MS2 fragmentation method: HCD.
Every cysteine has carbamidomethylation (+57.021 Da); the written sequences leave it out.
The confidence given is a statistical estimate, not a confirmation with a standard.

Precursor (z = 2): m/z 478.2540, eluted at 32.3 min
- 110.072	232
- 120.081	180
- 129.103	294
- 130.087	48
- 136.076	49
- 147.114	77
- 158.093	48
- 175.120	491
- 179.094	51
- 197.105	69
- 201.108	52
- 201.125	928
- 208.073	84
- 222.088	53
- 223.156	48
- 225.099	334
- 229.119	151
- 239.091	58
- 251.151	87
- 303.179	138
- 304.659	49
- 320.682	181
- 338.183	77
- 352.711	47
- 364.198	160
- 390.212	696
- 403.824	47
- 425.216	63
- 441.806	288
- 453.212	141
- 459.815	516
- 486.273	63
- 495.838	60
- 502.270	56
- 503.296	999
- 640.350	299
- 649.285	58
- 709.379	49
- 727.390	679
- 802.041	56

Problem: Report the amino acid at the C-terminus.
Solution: The residue is arginine (R).

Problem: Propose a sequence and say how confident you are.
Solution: DISHISQR
How sure: very high, 99%
Could also be: nothing close

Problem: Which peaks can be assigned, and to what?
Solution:
ion	m/z
immonium H	110.07
y(1)-NH3	158.09
y(1)	175.12
internal SH-CO	197.11
a(2)	201.13
internal HI-CO	223.16
internal SH	225.10
b(2)	229.12
internal HI	251.15
y(2)	303.18
y(5)++	320.68
internal ISH	338.18
y(6)++	364.20
y(3)	390.21
a(4)	425.22
b(4)	453.21
y(4)-NH3	486.27
y(4)	503.30
y(5)	640.35
y(6)-H2O	709.38
y(6)	727.39